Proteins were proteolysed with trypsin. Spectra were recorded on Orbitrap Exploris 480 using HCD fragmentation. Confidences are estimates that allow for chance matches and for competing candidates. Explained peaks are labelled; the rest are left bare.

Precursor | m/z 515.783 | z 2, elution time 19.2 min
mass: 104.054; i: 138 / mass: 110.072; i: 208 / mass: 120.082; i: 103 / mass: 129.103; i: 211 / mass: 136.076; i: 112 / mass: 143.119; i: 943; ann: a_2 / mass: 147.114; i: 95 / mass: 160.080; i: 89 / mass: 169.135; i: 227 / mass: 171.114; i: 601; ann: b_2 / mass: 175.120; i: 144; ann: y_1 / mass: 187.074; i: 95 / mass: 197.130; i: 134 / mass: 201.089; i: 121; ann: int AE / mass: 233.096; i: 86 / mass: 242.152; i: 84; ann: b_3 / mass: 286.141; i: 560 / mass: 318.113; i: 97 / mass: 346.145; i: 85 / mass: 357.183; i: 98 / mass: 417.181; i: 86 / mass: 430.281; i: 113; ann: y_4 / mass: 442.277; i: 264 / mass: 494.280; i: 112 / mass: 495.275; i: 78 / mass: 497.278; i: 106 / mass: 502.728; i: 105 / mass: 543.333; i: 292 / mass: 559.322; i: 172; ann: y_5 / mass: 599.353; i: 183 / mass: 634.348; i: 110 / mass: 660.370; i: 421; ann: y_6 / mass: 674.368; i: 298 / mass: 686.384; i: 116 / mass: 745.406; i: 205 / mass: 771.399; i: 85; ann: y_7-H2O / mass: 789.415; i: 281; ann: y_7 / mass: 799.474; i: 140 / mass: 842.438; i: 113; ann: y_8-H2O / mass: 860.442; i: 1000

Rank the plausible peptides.
GLAETEAALR - 99%
Probable co-eluting peptide: AVDAMTPIGR (2+, m/z 515.78): b_3 286.141, y_4 442.277, y_6 674.368, y_7 745.406